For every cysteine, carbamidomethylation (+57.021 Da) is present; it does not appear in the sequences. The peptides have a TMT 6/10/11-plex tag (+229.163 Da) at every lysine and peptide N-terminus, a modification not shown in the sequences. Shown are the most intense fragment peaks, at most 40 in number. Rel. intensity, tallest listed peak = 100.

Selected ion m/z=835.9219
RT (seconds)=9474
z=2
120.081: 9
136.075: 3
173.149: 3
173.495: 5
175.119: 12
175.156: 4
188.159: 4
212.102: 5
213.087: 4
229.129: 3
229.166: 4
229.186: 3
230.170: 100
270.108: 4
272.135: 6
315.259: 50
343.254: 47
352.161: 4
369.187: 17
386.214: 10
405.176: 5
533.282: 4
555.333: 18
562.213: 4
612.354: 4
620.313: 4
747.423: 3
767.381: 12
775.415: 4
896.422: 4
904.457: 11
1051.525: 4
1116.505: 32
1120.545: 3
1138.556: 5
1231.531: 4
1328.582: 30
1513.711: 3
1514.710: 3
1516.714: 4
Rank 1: LPDGYEFSFPNR, 0.99
Modified residues: only the fixed ones | Molecular formula: C75[13C]4H112N17[15N]O22 | Calculated monoisotopic mass: 1669.8303 Da | Explained intensity: 90% | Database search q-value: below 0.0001
Peak labels: 175.119 y1 | 386.214 y3 | 533.282 y4 | 620.313 y5 | 767.381 y6 | 896.422 y7 | 1116.505 y9 | 1231.531 y10 | 1328.582 y11 | 343.254 b1 | 555.333 b3 | 612.354 b4 | 775.415 b5 | 904.457 b6 | 1051.525 b7 | 1138.556 b8 | 272.135 y2-17 | 369.187 y3-17 | 1120.545 b8-18 | 315.259 a1 | 747.423 a5 | 212.102 PN internal | 213.087 PD internal | 270.108 PDG internal | 562.213 PDGYE internal | 120.081 immonium F | 136.075 immonium Y | 230.170 tag ion

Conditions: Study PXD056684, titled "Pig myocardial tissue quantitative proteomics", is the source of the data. The sample was sourced from Sus scrofa domesticus. The study asks how low cumulative doses of doxorubicin affect the myocardium of pigs with pre-existing left ventricular pressure overload from aortic banding. Sixteen pigs were split into control, doxorubicin, banding and banding plus doxorubicin groups, and the heart tissue was analysed by TMT10plex quantitative proteomics, with groups mixed within each multiplex run. Sample details: strain: Large White; material: myocardial tissue. Digest: trypsin. MS2 spectra: HCD, acquired on Orbitrap Fusion.